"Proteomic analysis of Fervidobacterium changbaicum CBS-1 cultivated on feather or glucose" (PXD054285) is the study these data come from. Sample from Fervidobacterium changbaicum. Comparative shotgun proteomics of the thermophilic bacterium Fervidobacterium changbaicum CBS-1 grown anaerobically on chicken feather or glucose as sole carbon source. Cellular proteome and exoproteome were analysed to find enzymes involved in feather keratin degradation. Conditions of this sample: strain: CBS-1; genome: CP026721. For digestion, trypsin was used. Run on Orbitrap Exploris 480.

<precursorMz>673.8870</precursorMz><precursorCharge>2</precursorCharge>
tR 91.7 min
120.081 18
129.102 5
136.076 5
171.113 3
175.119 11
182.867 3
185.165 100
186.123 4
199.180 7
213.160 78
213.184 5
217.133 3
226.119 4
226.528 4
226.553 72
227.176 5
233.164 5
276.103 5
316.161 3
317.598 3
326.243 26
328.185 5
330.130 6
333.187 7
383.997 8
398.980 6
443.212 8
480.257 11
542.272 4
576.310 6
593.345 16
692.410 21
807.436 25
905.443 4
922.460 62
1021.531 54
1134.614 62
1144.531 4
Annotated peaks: 175.119 y1 +R, 333.187 y3 +TG, 480.257 y4 +F, 593.345 y5 +L, 692.410 y6 +V, 807.436 y7 +D, 922.460 y8 +D, 1021.531 y9 +V, 1134.614 y10 +L, 213.160 b2 +VI, 326.243 b3 +L, 316.161 y3-17, 576.310 y5-17, 905.443 y8-17, 185.165 a2, 199.180 internal IL-28, 227.176 internal IL, 328.185 internal LVD, 330.130 internal VDD, 443.212 internal LVDD, 120.081 Imm-F
Putative peptide: VILVDDVLFTGR
Conf.: very strong
Elemental formula: C62H103N15O18 | Calculated monoisotopic mass: 1345.7606 Da | Mass error: -0.8 ppm | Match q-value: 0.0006 | Taxon: Fervidobacterium changbaicum | Observed mass: 1345.759 Da | Order not fixed by the main ion series: V1-I2, T10-G11